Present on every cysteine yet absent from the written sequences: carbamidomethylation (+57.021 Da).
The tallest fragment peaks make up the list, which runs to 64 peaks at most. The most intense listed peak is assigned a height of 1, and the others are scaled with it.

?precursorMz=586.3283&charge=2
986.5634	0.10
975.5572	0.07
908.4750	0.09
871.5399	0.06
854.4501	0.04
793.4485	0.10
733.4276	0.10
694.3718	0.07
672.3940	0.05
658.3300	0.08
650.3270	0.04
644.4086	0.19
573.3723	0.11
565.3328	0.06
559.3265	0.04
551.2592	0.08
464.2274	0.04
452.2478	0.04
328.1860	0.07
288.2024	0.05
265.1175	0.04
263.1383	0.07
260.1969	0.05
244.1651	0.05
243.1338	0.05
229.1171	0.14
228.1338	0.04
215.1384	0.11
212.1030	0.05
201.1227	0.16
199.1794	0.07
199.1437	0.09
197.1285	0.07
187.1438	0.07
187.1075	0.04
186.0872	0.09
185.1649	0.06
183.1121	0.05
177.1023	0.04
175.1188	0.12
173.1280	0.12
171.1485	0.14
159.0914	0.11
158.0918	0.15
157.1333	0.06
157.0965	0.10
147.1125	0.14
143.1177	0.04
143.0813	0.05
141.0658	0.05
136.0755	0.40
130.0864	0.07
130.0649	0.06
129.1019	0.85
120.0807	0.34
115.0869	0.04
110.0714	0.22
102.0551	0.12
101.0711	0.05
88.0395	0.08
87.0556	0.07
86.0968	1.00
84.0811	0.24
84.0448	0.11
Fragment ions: imm. L/I at 86.0968; y6 at 644.4086; a2 at 158.0918; y1 at 175.1188; y5 at 573.3723; y9 at 986.5634; b2 at 186.0872; imm. D at 88.0395; a1 at 87.0556; y8 at 871.5399; y2 at 288.2024
Peptide call: NADNLATAILR (0.90)
Formula: C49H86N16O17
Precursor error: +5.4 ppm
Matched intensity: 27%
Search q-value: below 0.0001
Taxon: Nasonia vitripennis

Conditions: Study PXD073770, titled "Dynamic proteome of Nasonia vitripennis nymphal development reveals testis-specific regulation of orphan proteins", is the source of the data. Species of origin: Nasonia vitripennis. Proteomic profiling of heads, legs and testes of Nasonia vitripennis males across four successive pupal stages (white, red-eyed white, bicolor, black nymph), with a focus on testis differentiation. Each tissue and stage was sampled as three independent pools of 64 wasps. Digestion: trypsin. Tandem mass spectra were obtained on Q Exactive HF.